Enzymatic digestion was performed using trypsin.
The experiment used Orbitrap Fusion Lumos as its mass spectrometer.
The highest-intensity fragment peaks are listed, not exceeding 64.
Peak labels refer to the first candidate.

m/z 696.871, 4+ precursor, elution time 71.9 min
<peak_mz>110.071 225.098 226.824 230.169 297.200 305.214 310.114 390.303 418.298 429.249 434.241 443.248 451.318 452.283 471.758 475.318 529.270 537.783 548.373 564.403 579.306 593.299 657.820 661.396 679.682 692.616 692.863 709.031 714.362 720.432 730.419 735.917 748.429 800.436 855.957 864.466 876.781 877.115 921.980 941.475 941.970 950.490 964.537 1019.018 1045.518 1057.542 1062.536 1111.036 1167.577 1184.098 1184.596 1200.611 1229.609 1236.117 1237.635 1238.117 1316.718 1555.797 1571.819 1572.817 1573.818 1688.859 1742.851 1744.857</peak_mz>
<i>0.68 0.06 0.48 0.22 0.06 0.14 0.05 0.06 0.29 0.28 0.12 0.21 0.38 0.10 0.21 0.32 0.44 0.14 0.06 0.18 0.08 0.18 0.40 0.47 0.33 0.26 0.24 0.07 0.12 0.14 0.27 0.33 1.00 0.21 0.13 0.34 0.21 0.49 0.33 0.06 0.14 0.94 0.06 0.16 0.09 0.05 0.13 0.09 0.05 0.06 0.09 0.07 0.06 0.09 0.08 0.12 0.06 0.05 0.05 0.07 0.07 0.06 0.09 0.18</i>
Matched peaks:
imm H 110.071
internal-SH 225.098
tag ion 305.214
internal-HGD 310.114
a1 390.303
b1 418.298
b5-H2O++ 434.241
b5++ 443.248
y1 451.318
b6++ 471.758
b2 475.318
b7++ 529.270
y2 564.403
b8++ 593.299
b9++ 657.820
b3 661.396
y14+++ 679.682
precursor-NH3++++ 692.616
precursor-NH3++++ isotope 692.863
b10++ 714.362
a4 720.432
b4-H2O 730.419
y9++ 735.917
b4 748.429
y10++ 800.436
y11-NH3++ 855.957
y11++ 864.466
y12++ 921.980
y13-NH3++ 941.970
y13++ 950.490
y14++ 1019.018
b15++ 1045.518
b7 1057.542
y15++ 1062.536
b16++ 1111.036
b17++ 1167.577
Plausible peptides:
- [TMTpro]-LGWSHGDQEIFTREEMIK[TMTpro]	high, 99%
Theoretical neutral mass: 2783.4562 Da
Intensity explained: 73%
Neutral mass: 2783.455 Da
Order not fixed by the main ion series: F11-E15